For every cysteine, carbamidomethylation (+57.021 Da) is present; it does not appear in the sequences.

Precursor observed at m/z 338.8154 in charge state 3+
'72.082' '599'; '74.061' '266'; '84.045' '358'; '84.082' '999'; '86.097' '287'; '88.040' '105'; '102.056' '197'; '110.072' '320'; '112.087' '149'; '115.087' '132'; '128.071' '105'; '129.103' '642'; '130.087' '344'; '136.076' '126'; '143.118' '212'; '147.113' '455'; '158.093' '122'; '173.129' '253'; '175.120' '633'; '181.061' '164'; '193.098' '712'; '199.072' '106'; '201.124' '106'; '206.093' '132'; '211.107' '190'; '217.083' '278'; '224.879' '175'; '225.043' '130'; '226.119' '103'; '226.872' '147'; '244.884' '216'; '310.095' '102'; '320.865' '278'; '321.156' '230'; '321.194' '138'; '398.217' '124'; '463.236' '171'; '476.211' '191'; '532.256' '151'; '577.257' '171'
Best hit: TEDHPCQK
Match probability: 85%
Formula: C40H63N13O16S
Monoisotopic mass: 1013.4236 Da
Bond coverage: 2 of 7
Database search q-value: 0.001
Taxon: Homo sapiens
Interpreted peaks:
147.113,y1
74.061,y1(2+)
532.256,y4
129.103,y1-18
130.087,y1-17
84.045,imm E-18
84.082,imm K-17
88.040,imm D
102.056,imm E
110.072,imm H

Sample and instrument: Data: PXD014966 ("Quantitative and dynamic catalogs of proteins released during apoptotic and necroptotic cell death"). Material from Homo sapiens was analysed. Experimental condition: time: 7 h; method: label-free. The protease used was trypsin. The experiment used HCD for fragmentation.